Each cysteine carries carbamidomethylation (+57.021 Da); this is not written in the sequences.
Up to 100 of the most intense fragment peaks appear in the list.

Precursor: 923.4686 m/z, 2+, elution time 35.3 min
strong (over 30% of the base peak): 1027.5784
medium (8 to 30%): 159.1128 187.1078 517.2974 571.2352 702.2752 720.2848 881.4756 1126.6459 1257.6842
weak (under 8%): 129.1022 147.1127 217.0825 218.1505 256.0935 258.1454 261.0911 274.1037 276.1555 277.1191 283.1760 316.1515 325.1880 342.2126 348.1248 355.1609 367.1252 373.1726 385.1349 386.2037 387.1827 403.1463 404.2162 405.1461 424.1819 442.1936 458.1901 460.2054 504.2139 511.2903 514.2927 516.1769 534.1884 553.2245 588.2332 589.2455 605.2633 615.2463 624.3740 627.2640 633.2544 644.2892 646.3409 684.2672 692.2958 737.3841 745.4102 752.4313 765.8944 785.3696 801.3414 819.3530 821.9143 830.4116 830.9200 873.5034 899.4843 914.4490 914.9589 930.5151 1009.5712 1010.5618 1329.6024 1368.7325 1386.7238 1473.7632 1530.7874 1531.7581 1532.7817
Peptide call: SVEGSEMVPGKVELQEK, probability 0.99
Mods: none
Protein's organism: Homo sapiens
Residues whose order the peaks leave open: S1-V2
Fragment matches: {"y_1": 147.1127, "y_2": 276.1555, "y_3": 404.2162, "y_4": 517.2974, "y_5": 646.3409, "y_6": 745.4102, "y_7": 873.5034, "y_8": 930.5151, "y_9": 1027.5784, "y_9 2+": 514.2927, "y_10": 1126.6459, "y_11": 1257.6842, "y_12": 1386.7238, "y_13": 1473.7632, "y_13 2+": 737.3841, "y_14": 1530.7874, "y_14 2+": 765.8944, "y_15 2+": 830.4116, "b_2": 187.1078, "b_3": 316.1515, "b_4": 373.1726, "b_5": 460.2054, "b_6": 589.2455, "b_7": 720.2848, "b_8": 819.3530, "y_1-H2O": 129.1022, "y_2-H2O": 258.1454, "y_3-H2O": 386.2037, "y_3-NH3": 387.1827, "y_9-H2O": 1009.5712, "y_9-NH3": 1010.5618, "b_4-H2O": 355.1609, "b_5-H2O": 442.1936, "b_6-H2O": 571.2352, "b_7-H2O": 702.2752, "b_8-H2O": 801.3414, "a_2": 159.1128, "a_7": 692.2958, "precursor-NH3 2+": 914.9589, "internal SE": 217.0825, "internal EGS-H2O": 256.0935, "internal EM": 261.0911, "internal EGS": 274.1037, "internal PGK": 283.1760, "internal SEM": 348.1248, "internal EGSE": 403.1463, "internal GSEM": 405.1461, "internal PGKVE": 511.2903, "internal PGKVEL": 624.3740, "y_15 2+ M+1": 830.9200}

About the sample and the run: The biological source of the sample is Homo sapiens. Fragmentation technique: HCD.